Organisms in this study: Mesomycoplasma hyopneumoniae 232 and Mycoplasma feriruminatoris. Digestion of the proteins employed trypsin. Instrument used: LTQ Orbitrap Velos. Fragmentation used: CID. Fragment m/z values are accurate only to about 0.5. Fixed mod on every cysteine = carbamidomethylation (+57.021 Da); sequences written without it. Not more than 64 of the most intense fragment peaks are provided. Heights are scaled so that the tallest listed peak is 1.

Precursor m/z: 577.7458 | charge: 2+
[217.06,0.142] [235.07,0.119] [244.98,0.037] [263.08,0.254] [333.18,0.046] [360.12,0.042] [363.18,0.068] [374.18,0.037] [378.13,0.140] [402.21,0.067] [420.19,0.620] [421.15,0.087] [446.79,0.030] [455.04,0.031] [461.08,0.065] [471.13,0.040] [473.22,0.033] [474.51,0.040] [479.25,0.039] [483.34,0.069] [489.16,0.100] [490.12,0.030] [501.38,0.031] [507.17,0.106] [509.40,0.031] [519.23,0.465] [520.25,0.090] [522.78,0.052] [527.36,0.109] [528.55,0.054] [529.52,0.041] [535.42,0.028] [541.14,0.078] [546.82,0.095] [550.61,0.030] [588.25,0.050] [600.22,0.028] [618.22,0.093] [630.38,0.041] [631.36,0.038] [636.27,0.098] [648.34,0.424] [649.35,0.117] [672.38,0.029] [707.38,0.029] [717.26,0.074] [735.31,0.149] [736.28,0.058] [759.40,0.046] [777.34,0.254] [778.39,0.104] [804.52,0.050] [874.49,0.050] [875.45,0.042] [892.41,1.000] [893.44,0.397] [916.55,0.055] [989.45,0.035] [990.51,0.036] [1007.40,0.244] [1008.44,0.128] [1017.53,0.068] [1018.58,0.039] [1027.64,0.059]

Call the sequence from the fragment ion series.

The precursor's neutral mass is 1153.477 Da, given m/z 577.7458 and charge 2+.

y ladder from the C-terminus, baseline water + proton = 19.018:
y? 363.18: +344.16 = a gap, left open
y? 420.19: +57.01 = G
y? 519.23: +99.04 = V
y? 648.34: +129.11 = E
y? 777.34: +129.00 = E
y? 892.41: +115.07 = D
y? 1007.40: +114.99 = D
Remaining mass between the last y ion and MH+: 147.08 = F

In the b series, reading runs from the N-terminus and begins at a proton (1.007):
b2 263.08: +262.07 = a gap (could be D + F, or D + M(+15.99), or M + M, or V + Y, in either order)
b3 378.13: +115.05 = D
b4 507.17: +129.04 = E
b5 636.27: +129.10 = E
b6 735.31: +99.04 = V

Combined: FDDEEVG[gap 344.16]. These steps give only the mass of each gap.

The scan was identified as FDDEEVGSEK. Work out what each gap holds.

SEK accounts for the 344.16 gap (calc. 344.170).
Peptide mass: 1153.478 Da (calculated).

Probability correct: 0.99
Fragment matches:
235.07	a2
263.08	b2
360.12	b3-H2O
363.18	y3
378.13	b3
402.21	y4-H2O
420.19	y4
421.15	y4 iso1
446.79	y8++
479.25	a4
489.16	b4-H2O
507.17	b4
519.23	y5
520.25	y5 iso1
618.22	b5-H2O
630.38	y6-H2O
636.27	b5
648.34	y6
649.35	y6 iso1
717.26	b6-H2O
735.31	b6
736.28	b6 iso1
759.40	y7-H2O
777.34	y7
778.39	y7 iso1
892.41	y8
893.44	y8 iso1
989.45	y9-H2O
1007.40	y9